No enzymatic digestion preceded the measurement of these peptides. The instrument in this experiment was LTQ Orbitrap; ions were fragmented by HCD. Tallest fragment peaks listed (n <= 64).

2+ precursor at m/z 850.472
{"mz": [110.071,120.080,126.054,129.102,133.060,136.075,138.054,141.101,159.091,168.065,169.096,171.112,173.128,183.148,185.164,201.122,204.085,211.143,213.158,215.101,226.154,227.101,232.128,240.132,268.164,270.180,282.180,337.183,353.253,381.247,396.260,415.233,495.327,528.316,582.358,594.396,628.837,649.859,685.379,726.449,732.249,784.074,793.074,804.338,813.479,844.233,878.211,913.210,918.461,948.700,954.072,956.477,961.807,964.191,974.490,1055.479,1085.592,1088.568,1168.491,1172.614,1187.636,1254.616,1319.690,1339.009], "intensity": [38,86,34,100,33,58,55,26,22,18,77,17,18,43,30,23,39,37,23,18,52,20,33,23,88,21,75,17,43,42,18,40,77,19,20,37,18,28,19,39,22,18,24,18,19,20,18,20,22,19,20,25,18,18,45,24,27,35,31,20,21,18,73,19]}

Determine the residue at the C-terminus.
Asparagine, symbol N.

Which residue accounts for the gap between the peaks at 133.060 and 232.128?
The peaks are 99.068 apart, matching valine (V) with residue mass 99.068.

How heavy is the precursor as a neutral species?
1698.929 Da, where the mass equals 2 times (m/z − 1.00728).

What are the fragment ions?
immonium F 120.080, y_1 133.060, a_2 183.148, b_2 211.143, y_2-NH3 215.101, y_2 232.128, internal-PAV 268.164, internal-VAV 270.180, b_3 282.180, a_4 353.253, b_4 381.247, internal-PKVA 396.260, internal-PAVF 415.233, internal-PKVAV 495.327, b_5 528.316, internal-PKVAVV 594.396, b_13²⁺ 649.859, b_14²⁺ 685.379, y_7 726.449, y_8 813.479, b_10-H2O 956.477, b_10 974.490, y_11 1085.592, y_12 1172.614, y_13 1319.690

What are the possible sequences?
1. IPAVFSGNTSPKVAVVN | near certain, 98%

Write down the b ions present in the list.
b2, b3, b4, b5, b10, b13 and b14.